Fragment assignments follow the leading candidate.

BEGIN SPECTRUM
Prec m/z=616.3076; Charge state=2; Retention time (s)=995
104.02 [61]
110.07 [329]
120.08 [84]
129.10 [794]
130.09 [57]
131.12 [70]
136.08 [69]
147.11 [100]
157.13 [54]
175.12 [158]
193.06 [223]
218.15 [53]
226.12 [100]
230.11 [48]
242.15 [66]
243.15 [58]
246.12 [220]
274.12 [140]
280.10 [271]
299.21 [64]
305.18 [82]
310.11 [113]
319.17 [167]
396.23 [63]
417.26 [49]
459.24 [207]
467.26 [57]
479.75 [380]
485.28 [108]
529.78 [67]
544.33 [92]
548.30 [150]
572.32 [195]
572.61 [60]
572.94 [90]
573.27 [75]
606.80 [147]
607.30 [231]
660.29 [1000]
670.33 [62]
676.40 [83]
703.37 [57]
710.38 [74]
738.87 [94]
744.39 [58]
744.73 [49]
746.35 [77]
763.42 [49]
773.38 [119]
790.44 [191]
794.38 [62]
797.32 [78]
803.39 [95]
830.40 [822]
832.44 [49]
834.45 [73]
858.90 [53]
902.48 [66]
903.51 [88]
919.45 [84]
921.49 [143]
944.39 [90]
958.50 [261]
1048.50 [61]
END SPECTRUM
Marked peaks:
660.29  y6
830.40  y8
479.75  y9²⁺
958.50  y9
607.30  precursor-H2O²⁺
246.12  a2
459.24  b4
572.32  b5
319.17  y3
175.12  y1
274.12  b2
773.38  y7
544.33  a5
299.21  int. KGI
Best match: SWKGIPEDGSR
How sure: moderate
Next best: SWKGLPEDGSR - very low
Mass alone cannot separate the I and L versions.
Measured neutral mass: 1230.601 Da

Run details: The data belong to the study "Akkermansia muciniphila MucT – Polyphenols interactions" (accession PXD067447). The sample was taken from Akkermansia muciniphila ATCC BAA-835. The sample: strain: MucT (ATCC BAA-835); material: cells; medium: basal medium; treatment: vehicle control; time: 21 h. The peptides come from proteins digested with trypsin. Peptides were fragmented with HCD and the spectra were recorded on Orbitrap Exploris 480.